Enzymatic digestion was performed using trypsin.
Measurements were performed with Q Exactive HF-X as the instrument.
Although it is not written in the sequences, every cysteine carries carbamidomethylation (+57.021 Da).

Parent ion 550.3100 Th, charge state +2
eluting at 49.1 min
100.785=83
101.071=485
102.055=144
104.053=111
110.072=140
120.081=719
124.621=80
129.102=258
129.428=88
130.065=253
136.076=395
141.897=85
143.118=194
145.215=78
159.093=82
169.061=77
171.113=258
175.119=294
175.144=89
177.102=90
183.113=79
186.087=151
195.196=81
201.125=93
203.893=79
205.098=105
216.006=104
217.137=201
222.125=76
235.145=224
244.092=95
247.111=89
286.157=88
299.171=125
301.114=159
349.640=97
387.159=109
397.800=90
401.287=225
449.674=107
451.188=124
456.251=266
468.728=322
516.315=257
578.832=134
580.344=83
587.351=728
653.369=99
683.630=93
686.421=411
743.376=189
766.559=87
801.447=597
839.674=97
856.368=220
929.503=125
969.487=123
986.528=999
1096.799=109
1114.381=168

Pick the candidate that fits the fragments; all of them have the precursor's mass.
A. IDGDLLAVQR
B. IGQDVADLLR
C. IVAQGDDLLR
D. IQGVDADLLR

IGQDVADLLR (B).

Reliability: 0.99
Peak annotations: 101.071 [Imm-Q]; 143.118 [a2]; 171.113 [b2]; 175.119 [y1]; 299.171 [b3]; 301.114 [internal-GQD]; 401.287 [y3]; 456.251 [y8-H2O^2]; 516.315 [y4]; 587.351 [y5]; 686.421 [y6]; 801.447 [y7]; 929.503 [y8]; 986.528 [y9]